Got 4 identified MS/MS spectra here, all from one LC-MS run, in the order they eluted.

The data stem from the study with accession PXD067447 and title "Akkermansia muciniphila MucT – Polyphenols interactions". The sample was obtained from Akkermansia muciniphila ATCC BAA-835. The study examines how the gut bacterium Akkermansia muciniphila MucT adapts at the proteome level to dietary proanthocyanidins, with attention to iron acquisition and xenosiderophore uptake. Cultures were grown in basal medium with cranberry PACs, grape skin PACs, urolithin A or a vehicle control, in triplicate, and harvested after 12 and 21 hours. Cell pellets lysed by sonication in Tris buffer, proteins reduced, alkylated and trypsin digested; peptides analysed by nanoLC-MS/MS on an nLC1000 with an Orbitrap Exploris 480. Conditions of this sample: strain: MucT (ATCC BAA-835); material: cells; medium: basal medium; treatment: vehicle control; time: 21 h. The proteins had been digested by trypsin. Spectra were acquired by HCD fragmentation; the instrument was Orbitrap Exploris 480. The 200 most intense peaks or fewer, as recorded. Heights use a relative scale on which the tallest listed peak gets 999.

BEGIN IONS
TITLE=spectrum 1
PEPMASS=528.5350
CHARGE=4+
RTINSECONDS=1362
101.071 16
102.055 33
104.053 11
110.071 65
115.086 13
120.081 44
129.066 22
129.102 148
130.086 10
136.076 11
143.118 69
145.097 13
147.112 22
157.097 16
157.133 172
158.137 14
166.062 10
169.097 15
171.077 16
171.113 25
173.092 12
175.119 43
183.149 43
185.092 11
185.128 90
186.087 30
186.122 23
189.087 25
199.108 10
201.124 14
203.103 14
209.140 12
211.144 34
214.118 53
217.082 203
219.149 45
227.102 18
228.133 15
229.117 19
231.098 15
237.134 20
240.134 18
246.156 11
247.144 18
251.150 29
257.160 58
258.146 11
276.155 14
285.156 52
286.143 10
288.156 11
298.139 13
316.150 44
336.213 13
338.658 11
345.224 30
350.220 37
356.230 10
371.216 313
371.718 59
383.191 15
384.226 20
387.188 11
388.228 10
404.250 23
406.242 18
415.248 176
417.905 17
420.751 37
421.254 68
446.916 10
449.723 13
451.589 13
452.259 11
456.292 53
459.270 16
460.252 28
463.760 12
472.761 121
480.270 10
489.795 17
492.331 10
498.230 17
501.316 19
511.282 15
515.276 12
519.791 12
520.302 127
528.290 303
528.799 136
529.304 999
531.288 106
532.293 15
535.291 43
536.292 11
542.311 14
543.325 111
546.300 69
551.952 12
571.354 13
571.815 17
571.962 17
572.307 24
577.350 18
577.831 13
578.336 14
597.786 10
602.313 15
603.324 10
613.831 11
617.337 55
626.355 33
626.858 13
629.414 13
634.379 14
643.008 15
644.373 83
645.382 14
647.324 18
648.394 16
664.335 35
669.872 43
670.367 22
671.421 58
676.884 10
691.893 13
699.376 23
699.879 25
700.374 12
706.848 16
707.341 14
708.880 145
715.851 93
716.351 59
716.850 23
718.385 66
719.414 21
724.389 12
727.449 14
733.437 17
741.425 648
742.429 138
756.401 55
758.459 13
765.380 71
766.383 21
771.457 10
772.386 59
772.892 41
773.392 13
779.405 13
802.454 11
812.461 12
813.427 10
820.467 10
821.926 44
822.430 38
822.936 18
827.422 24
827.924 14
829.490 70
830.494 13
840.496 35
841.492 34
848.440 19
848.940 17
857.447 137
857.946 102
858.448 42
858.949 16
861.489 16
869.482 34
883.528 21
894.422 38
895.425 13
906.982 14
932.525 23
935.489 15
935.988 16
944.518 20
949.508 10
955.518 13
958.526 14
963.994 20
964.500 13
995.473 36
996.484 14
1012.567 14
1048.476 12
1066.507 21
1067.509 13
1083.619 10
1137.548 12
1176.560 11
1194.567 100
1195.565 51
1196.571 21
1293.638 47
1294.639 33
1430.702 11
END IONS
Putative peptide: LAGGVAVIHVGAATETEMKEK, confident
Precursor mass error: +0.8 ppm
Cleavages seen: 19 of 20
Protein's organism: Akkermansia muciniphila
What each peak is: 102.055 Imm-E, 104.053 Imm-M, 110.071 Imm-H, 129.102 y1-H2O, 130.086 y1-NH3, 147.112 y1, 157.133 a2, 158.137 a2 M+1, 185.128 b2, 186.087 int. AGG, 214.118 int. GGV, 228.133 int. GVA, 258.146 y2-H2O, 276.155 y2, 285.156 int. AGGV, 350.220 int. VIH, 383.191 y6 2+, 404.250 y3, 421.254 int. AVIH, 535.291 y4, 536.292 y4 M+1, 571.962 y16 3+, 597.786 y11 2+, 643.008 y19 3+, 647.324 y12 2+, 664.335 y5, 706.848 y13-H2O 2+, 707.341 y13-NH3 2+, 715.851 y13 2+, 716.351 y13 2+ M+1, 716.850 y13 2+ M+2, 724.389 b16 2+, 765.380 y6, 766.383 y6 M+1, 772.386 y14 2+, 772.892 y14 2+ M+1, 773.392 y14 2+ M+2, 821.926 y15 2+, 822.430 y15 2+ M+1, 822.936 y15 2+ M+2, 848.440 y16-H2O 2+, 848.940 y16-H2O 2+ M+1, 857.447 y16 2+, 857.946 y16 2+ M+1, 858.448 y16 2+ M+2, 858.949 y16 2+ M+3, 894.422 y7, 895.425 y7 M+1, 906.982 y17 2+, 935.489 y18 2+, 935.988 y18 2+ M+1, 963.994 y19 2+, 964.500 y19 2+ M+1, 995.473 y8, 996.484 y8 M+1, 1066.507 y9, 1067.509 y9 M+1, 1137.548 y10, 1176.560 y11-H2O, 1194.567 y11, 1195.565 y11 M+1, 1196.571 y11 M+2, 1293.638 y12, 1294.639 y12 M+1, 1430.702 y13
Apparently also in the isolation window: TDVPLADVAR/2 at m/z 528.79, with 175.119 y1, 217.082 b2, 246.156 y2, 316.150 b3, 345.224 y3, 460.252 y4, 531.288 y5, 644.373 y6, 741.425 y7, 840.496 y8, 955.518 y9

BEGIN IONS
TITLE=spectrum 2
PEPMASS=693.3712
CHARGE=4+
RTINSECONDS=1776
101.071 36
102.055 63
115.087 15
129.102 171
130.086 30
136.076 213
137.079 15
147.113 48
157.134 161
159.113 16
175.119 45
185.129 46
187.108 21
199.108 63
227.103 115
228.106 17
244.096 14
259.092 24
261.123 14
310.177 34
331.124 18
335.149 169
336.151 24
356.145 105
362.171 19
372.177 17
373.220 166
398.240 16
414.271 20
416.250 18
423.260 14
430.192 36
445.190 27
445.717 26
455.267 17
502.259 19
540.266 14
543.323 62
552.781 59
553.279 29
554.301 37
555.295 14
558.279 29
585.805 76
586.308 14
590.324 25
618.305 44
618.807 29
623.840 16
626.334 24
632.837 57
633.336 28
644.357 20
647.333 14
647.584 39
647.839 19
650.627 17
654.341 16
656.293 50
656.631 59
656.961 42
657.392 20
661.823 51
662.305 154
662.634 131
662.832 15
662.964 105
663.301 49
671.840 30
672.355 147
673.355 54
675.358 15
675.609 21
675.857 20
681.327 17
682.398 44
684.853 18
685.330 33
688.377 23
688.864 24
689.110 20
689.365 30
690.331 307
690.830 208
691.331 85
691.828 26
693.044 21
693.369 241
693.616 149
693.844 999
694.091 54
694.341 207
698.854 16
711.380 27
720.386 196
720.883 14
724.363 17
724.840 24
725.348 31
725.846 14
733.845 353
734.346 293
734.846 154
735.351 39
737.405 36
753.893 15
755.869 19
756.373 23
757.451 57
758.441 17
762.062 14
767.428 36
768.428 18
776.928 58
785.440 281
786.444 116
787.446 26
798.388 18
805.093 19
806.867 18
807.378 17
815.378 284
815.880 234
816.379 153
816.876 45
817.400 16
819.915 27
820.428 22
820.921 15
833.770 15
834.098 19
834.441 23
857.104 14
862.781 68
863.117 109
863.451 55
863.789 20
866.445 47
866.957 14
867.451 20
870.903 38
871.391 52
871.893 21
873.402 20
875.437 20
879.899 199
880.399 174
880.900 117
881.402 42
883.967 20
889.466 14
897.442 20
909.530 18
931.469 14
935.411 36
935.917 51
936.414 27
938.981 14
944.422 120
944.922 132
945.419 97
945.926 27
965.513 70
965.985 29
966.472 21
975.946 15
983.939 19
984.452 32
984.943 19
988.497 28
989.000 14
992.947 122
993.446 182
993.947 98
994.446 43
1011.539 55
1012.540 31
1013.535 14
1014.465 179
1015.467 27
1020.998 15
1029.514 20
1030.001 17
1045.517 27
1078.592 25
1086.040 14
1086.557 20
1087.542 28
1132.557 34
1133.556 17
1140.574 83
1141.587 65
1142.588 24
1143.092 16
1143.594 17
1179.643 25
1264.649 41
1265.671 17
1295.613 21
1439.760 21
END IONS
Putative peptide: ALSSKLLQYQKDMPEENIKMLYK, probable
Precursor mass error: +4.0 ppm
Cleavages seen: 18 of 22
Protein's organism: Akkermansia muciniphila
What each peak is: 101.071 Imm-Q, 102.055 Imm-E, 129.102 y1-H2O, 130.086 y1-NH3, 136.076 Imm-Y, 137.079 Imm-Y M+1, 147.113 y1, 157.134 a2, 185.129 b2, 310.177 y2, 398.240 y6 2+, 423.260 y3, 455.267 y7 2+, 554.301 y4, 632.837 y10 2+, 633.336 y10 2+ M+1, 675.609 y22 4+, 675.857 y22 4+ M+1, 682.398 y5, 688.377 b12 2+, 688.864 precursor-H2O 4+, 689.110 precursor-NH3 4+, 689.365 precursor-NH3 4+ M+1, 693.369 precursor 4+, 693.616 precursor 4+ M+1, 724.363 y17 3+, 755.869 y12 2+, 756.373 y12 2+ M+1, 762.062 y18 3+, 819.915 y13 2+, 833.770 y20 3+, 834.098 y20 3+ M+1, 862.781 y21 3+, 863.117 y21 3+ M+1, 863.451 y21 3+ M+2, 863.789 y21 3+ M+3, 866.957 b15 2+, 867.451 b15 2+ M+1, 875.437 y14-NH3 2+, 909.530 y7, 931.469 b16 2+, 988.497 b17 2+, 989.000 b17 2+ M+1, 1020.998 y16-NH3 2+, 1029.514 y16 2+, 1086.040 y17 2+, 1264.649 y10
Apparently also in the isolation window: KVSVEELPEEYSGSMTLGRNLDGCR/4 at m/z 693.09, with 175.119 y1, 335.149 y3, 414.271 b4, 672.355 b6, 785.440 b7, 1011.539 b9, 1140.574 b10

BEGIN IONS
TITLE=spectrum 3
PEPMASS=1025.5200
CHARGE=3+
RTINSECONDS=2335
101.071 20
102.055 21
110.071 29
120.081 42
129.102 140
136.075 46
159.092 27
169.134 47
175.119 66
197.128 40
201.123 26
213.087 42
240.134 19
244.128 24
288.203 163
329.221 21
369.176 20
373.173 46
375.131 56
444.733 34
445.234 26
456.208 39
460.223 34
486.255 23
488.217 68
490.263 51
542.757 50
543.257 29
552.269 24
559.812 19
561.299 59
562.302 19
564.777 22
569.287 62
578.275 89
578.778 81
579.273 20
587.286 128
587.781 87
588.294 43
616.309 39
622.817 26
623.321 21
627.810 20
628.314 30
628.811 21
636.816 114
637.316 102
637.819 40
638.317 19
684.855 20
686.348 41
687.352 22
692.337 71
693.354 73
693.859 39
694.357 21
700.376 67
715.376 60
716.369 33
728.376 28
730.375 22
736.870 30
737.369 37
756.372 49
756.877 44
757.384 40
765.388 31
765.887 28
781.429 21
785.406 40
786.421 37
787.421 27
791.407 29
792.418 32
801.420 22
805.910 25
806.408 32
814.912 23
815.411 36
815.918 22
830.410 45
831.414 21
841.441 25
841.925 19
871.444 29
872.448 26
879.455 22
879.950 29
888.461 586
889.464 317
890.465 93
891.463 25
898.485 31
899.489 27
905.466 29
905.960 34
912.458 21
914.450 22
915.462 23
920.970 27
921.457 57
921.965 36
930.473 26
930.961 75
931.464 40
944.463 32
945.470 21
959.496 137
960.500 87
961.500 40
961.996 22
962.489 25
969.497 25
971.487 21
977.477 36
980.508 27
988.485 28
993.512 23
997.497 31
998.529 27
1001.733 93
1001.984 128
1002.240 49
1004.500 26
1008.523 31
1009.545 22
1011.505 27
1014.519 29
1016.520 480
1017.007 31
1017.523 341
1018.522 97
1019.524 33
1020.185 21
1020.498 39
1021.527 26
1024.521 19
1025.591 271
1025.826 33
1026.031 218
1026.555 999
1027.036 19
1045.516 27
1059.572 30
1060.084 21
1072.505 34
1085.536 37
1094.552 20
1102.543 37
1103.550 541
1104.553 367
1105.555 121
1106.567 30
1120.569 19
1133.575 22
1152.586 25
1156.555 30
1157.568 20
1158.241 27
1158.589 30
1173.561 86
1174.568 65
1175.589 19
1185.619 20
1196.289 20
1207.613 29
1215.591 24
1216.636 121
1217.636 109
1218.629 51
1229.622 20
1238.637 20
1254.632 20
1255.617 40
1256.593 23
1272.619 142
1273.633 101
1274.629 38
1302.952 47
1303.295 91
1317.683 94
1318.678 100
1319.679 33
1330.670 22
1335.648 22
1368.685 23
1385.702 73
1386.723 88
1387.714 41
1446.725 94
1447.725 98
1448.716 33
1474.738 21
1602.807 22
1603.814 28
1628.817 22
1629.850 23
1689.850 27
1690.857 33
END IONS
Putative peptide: MGADIKVDNGTAVISGVETLSGAPVMASDLR, confident
Precursor mass error: -1.4 ppm
Cleavages seen: 24 of 30
Protein's organism: Akkermansia muciniphila
What each peak is: 102.055 Imm-E, 169.134 int. PV-CO, 175.119 y1, 197.128 int. PV, 201.123 int. IS, 244.128 int. SGV, 288.203 y2, 373.173 int. SGVE, 375.131 b4, 444.733 y8 2+, 445.234 y8 2+ M+1, 460.223 a5, 488.217 b5, 490.263 y4, 542.757 b11-H2O 2+, 543.257 b11-H2O 2+ M+1, 561.299 y5, 562.302 y5 M+1, 578.275 b12-H2O 2+, 578.778 b12-H2O 2+ M+1, 587.286 b12 2+, 616.309 b6, 627.810 b13-H2O 2+, 628.314 b13-H2O 2+ M+1, 628.811 b13-H2O 2+ M+2, 636.816 b13 2+, 637.316 b13 2+ M+1, 637.819 b13 2+ M+2, 638.317 b13 2+ M+3, 692.337 y6, 693.354 b14 2+, 693.859 b14 2+ M+1, 694.357 b14 2+ M+2, 715.376 b7, 736.870 b15 2+, 737.369 b15 2+ M+1, 756.372 b16-H2O 2+, 756.877 b16-H2O 2+ M+1, 757.384 b16-H2O 2+ M+2, 765.388 b16 2+, 765.887 b16 2+ M+1, 791.407 y7, 805.910 b17-H2O 2+, 806.408 b17-NH3 2+, 814.912 b17 2+, 815.411 b17 2+ M+1, 815.918 b17 2+ M+2, 830.410 b8, 831.414 b8 M+1, 871.444 y8-NH3, 872.448 y8-NH3 M+1, 888.461 y8, 889.464 y8 M+1, 890.465 y8 M+2, 891.463 y8 M+3, 920.970 b19-H2O 2+, 921.457 b19-NH3 2+, 921.965 b19-NH3 2+ M+1, 944.463 b9, 945.470 b9 M+1, 959.496 y9, 960.500 y9 M+1, 961.500 y9 M+2, 1016.520 y10, 1017.523 y10 M+1, 1018.522 y10 M+2, 1019.524 y10 M+3, 1085.536 y11-H2O, 1103.550 y11, 1104.553 y11 M+1, 1105.555 y11 M+2, 1106.567 y11 M+3, 1133.575 b24-H2O 2+, 1173.561 b12, 1174.568 b12 M+1, 1216.636 y12, 1217.636 y12 M+1, 1218.629 y12 M+2, 1272.619 b13, 1273.633 b13 M+1, 1274.629 b13 M+2, 1317.683 y13, 1318.678 y13 M+1, 1319.679 y13 M+2, 1368.685 b14-NH3, 1385.702 b14, 1446.725 y14, 1447.725 y14 M+1, 1448.716 y14 M+2, 1602.807 y16, 1603.814 y16 M+1, 1628.817 b17, 1689.850 y17, 1690.857 y17 M+1

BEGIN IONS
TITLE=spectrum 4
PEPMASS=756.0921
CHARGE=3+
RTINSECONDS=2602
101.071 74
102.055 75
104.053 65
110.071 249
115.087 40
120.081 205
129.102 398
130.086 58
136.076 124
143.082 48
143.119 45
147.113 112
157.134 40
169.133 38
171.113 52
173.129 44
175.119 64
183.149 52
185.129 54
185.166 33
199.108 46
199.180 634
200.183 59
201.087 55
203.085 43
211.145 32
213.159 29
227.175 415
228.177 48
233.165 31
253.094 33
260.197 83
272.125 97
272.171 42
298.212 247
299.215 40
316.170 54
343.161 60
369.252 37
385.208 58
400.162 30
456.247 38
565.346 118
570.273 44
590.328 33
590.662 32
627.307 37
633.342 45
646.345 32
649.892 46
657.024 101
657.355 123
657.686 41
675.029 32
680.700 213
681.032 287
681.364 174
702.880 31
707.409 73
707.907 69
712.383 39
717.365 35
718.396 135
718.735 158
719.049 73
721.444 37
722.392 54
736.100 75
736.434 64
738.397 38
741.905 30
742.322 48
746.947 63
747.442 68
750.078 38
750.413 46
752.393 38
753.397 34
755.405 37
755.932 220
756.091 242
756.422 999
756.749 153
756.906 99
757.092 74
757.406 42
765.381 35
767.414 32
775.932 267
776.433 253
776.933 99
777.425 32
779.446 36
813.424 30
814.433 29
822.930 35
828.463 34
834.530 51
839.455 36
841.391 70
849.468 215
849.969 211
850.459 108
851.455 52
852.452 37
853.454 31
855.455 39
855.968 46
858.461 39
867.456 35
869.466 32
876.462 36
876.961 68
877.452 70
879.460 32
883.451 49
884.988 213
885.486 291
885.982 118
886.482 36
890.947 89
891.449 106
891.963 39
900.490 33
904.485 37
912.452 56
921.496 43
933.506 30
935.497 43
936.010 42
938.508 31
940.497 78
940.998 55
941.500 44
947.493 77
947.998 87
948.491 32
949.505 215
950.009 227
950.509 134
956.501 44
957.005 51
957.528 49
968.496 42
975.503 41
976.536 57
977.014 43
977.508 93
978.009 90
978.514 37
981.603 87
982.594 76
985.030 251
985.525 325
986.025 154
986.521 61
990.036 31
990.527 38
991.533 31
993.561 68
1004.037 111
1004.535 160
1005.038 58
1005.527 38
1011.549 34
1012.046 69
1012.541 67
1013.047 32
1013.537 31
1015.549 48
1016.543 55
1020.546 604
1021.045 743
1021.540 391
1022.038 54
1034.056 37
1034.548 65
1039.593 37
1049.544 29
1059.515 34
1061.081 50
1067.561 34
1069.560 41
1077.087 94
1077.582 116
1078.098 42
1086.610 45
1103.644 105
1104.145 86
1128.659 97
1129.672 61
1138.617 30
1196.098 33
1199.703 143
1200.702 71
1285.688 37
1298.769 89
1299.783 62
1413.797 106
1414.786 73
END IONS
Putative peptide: LLAAEAFHDVAFFLRPAHLK, confident
Precursor mass error: +5.4 ppm
Cleavages seen: 18 of 19
Protein's organism: Akkermansia muciniphila
What each peak is: 102.055 Imm-E, 110.071 Imm-H, 115.087 int. AA-CO, 120.081 Imm-F, 129.102 y1-H2O, 130.086 y1-NH3, 143.082 int. AA, 143.119 int. VA-CO, 147.113 y1, 157.134 int. LA-CO, 171.113 int. VA, 185.129 int. LA, 199.180 a2, 200.183 a2 M+1, 201.087 int. AE, 227.175 b2, 228.177 b2 M+1, 253.094 int. HD, 260.197 y2, 272.125 int. AAE, 298.212 b3, 299.215 b3 M+1, 343.161 int. AAEA, 369.252 b4, 385.208 int. LAAE, 400.162 int. FHD, 565.346 y5, 649.892 y11 2+, 657.024 y17 3+, 657.355 y17 3+ M+1, 657.686 y17 3+ M+2, 680.700 y18 3+, 681.032 y18 3+ M+1, 681.364 y18 3+ M+2, 707.409 y12 2+, 707.907 y12 2+ M+1, 718.396 y19 3+, 718.735 y19 3+ M+1, 721.444 y6, 750.078 precursor-H2O 3+, 750.413 precursor-H2O 3+ M+1, 756.091 precursor 3+, 767.414 y13-NH3 2+, 775.932 y13 2+, 776.433 y13 2+ M+1, 776.933 y13 2+ M+2, 834.530 y7, 849.468 y14 2+, 849.969 y14 2+ M+1, 876.462 y15-NH3 2+, 876.961 y15-NH3 2+ M+1, 884.988 y15 2+, 885.486 y15 2+ M+1, 885.982 y15 2+ M+2, 886.482 y15 2+ M+3, 935.497 b17 2+, 940.497 y16-H2O 2+, 940.998 y16-H2O 2+ M+1, 941.500 y16-H2O 2+ M+2, 949.505 y16 2+, 950.009 y16 2+ M+1, 950.509 y16 2+ M+2, 968.496 b9, 981.603 y8, 985.030 y17 2+, 985.525 y17 2+ M+1, 986.025 y17 2+ M+2, 986.521 y17 2+ M+3, 1004.037 b18 2+, 1004.535 b18 2+ M+1, 1005.038 b18 2+ M+2, 1011.549 y18-H2O 2+, 1012.046 y18-NH3 2+, 1012.541 y18-NH3 2+ M+1, 1013.047 y18-NH3 2+ M+2, 1020.546 y18 2+, 1021.045 y18 2+ M+1, 1021.540 y18 2+ M+2, 1022.038 y18 2+ M+3, 1049.544 b10-H2O, 1067.561 b10, 1077.087 y19 2+, 1077.582 y19 2+ M+1, 1128.659 y9, 1129.672 y9 M+1, 1199.703 y10, 1200.702 y10 M+1, 1298.769 y11, 1299.783 y11 M+1, 1413.797 y12